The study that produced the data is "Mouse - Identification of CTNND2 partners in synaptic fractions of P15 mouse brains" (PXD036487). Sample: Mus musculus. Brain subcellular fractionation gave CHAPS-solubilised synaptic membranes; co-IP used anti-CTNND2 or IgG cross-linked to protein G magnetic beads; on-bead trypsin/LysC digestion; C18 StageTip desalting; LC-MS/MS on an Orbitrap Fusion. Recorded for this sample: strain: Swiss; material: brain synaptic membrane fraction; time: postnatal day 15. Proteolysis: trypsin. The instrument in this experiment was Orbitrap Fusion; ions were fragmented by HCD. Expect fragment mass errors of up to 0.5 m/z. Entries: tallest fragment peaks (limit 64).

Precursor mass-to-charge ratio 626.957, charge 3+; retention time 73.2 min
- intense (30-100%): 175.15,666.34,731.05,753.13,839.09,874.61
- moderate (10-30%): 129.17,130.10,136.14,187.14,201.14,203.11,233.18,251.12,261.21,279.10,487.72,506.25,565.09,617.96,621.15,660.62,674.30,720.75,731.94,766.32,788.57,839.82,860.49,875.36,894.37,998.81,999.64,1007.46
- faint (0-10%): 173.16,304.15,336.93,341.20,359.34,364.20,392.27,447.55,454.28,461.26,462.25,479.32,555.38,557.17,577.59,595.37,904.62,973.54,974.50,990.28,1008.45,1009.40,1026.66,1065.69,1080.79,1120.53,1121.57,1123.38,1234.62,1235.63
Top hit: MATDPENIIKEMPMCR, probability 0.99
Theoretical neutral mass: 1877.8508 Da; Intensity explained: 44%; Cleavages seen: 11 of 15; Protein: Synaptophysin (Syp, Q62277); Residues: 170-185; Observed mass: 1877.849 Da; Order taken from the database: P5-E6, E11-M12, P13-C15
Labelled peaks:
731.05	y12 2+
839.09	y14 2+
175.15	y1
874.61	y15 2+
203.11	b2
788.57	y13 2+
621.15	precursor-H2O 3+
1007.46	y8
617.96	y10 2+
766.32	y6
894.37	y7
487.72	y12 3+
506.25	y4
261.21	y2-NH3
1008.45	y8 iso1
557.17	b10 2+
304.15	b3
392.27	y3-NH3
1120.53	y9
1234.62	y10
1121.57	y9 iso1